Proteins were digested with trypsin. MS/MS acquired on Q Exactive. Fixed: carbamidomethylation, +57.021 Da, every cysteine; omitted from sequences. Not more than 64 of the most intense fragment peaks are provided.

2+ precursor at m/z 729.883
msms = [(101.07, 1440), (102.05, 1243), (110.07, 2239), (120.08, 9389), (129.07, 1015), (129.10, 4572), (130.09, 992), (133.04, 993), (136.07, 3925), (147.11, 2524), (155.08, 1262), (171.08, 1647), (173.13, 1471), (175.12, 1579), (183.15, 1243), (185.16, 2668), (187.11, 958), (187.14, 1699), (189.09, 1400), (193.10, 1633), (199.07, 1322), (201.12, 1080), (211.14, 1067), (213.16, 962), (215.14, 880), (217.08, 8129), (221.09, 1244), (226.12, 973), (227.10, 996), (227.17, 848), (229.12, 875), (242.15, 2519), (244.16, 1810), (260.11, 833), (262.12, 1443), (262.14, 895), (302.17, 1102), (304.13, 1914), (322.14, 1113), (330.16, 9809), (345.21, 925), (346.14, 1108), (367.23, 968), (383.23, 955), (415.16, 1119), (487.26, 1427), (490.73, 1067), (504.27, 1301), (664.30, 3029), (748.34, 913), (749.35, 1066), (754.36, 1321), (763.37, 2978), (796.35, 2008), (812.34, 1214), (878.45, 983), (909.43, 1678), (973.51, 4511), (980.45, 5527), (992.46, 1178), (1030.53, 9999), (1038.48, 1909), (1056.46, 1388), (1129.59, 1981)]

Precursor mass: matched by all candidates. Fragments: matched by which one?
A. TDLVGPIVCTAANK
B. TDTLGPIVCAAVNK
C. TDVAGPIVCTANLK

A, i.e. TDLVGPIVCTAANK. Matched b and y ion counts: 10 for A, 2 for B and 2 for C.

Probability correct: 99%
Ion assignments: 147.11 is y1; 504.27 is y5; 664.30 is y6; 763.37 is y7; 973.51 is y9; 487.26 is y9(2+); 1030.53 is y10; 1129.59 is y11; 217.08 is b2; 330.16 is b3; 129.10 is y1-H2O; 130.09 is y1-NH3; 199.07 is b2-H2O; 189.09 is a2; 302.17 is a3; 367.23 is int. LVGP; 133.04 is imm(C(cam))